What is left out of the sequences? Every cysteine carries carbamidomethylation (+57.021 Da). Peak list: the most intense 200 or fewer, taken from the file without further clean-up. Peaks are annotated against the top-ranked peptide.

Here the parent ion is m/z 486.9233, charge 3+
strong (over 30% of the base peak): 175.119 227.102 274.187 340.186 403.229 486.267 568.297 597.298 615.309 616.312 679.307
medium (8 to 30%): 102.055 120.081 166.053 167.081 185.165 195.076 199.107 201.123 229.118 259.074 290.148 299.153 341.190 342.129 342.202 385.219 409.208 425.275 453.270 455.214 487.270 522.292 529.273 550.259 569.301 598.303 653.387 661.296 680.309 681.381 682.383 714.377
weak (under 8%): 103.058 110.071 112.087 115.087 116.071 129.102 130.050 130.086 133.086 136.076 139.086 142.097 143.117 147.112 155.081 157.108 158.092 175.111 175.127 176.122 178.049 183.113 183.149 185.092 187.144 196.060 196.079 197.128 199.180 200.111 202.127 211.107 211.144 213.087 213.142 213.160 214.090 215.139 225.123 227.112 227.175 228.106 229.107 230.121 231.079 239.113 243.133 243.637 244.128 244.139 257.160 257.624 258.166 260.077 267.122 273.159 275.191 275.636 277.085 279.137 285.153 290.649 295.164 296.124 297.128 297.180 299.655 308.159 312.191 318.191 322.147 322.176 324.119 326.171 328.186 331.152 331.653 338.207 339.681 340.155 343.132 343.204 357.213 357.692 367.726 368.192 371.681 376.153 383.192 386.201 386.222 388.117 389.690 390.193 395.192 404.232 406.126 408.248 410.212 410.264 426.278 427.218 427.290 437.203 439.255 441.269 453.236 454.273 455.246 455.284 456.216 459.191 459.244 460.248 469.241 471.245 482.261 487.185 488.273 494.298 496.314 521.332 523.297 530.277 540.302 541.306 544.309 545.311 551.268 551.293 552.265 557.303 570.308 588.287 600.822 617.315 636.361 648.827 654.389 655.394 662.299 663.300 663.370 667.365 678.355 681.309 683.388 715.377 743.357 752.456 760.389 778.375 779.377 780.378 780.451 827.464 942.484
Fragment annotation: y1 +R = 175.119, y2 +V = 274.187, y3 +E = 403.229, y4 +M[Oxidation] = 550.259, y4++ = 275.636, y5 +E = 679.307, y5++ = 340.155, y6 +V = 778.375, y6++ = 389.690, b2 +PE = 227.102, b3 +L = 340.186, b4 +V = 439.255, b5 +E = 568.297, b6 +L = 681.381, b7 +V = 780.451, y1-H2O = 157.108, y1-NH3 = 158.092, y2-NH3 = 257.160, y3-H2O = 385.219, y3-NH3 = 386.201, y4-CH4SO = 486.267, y4-CH4SO++ = 243.637, y4-NH3++ = 267.122, y5-CH4SO = 615.309, y5-H2O = 661.296, y5-CH4SO++ = 308.159, y5-H2O++ = 331.152, y6-CH4SO = 714.377, y6-CH4SO++ = 357.692, y7-CH4SO = 827.464, b3-H2O = 322.176, b6-H2O = 663.370, a2 = 199.107, a3 = 312.191, a5 = 540.302, a6 = 653.387, a7 = 752.456, int LV-CO = 185.165, int VE-CO = 201.123, int VE-H2O = 211.107, int LV = 213.160, int EL-CO = 215.139, int EL-H2O = 225.123, int VE = 229.118, int EL = 243.133, int EM[Oxidation]-H2O = 259.074, int EM[Oxidation] = 277.085, int ELV = 342.202, int VEM[Oxidation] = 376.153, int EM[Oxidation]E-H2O = 388.117, int EM[Oxidation]E = 406.126, int VELV = 441.269, int LVEL = 455.284, int ELVE = 471.245, imm E = 102.055, imm R-NH3 = 112.087, imm E 13C = 103.058, y1 13C = 176.122, a2 13C = 200.111, int VE-CO 13C = 202.127, b2 13C = 228.106, b2 13C2 = 229.107, int VE 13C = 230.121, y4-CH4SO++ 13C = 244.139, y2-NH3 13C = 258.166, int EM[Oxidation]-H2O 13C = 260.077, y2 13C = 275.191, y5-H2O++ 13C = 331.653, b3 13C = 341.190, int ELV 13C = 343.204, y3-H2O 13C = 386.222, y6++ 13C = 390.193, y3 13C = 404.232, y4-CH4SO 13C = 487.270, y4-CH4SO 13C2 = 488.273, a5 13C = 541.306, b5 13C = 569.301, b5 13C2 = 570.308, y5-CH4SO 13C = 616.312, y5-CH4SO 13C2 = 617.315, a6 13C = 654.389, a6 13C2 = 655.394, y5-H2O 13C = 662.299, y5-H2O 13C2 = 663.300, y5 13C = 680.309, y5 13C2 = 681.309, b6 13C = 682.383, b6 13C2 = 683.388, y6-CH4SO 13C = 715.377, y6 13C = 779.377, y6 13C2 = 780.378
Top hit: PELVELVEM[Oxidation]EVR
Match confidence: 99%
Modified residues: oxidation on M9 | Formula: C63H107N15O22S | Calculated mass: 1457.7436 Da | Precursor mass error: +3.1 ppm | Share of listed intensity explained: 71% | Cleavages seen: 10 of 11 | Protein match: Elongation factor Tu (tuf, B5Y989) | Protein's organism: Coprothermobacter proteolyticus | Observed mass: 1457.748 Da | Termini: one end was not made by the enzyme

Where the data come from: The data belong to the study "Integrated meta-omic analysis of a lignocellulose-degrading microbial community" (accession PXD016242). The sample: organism: SEM1b microbial consortium (Ruminiclostridium thermocellum, Coprothermobacter proteolyticus, Methanothermobacter thermautotrophicus and others); material: cells from culture; medium: spruce cellulose medium; time: 23 h. Protein cleavage by trypsin. The instrument in this experiment was Q Exactive; ions were fragmented by HCD.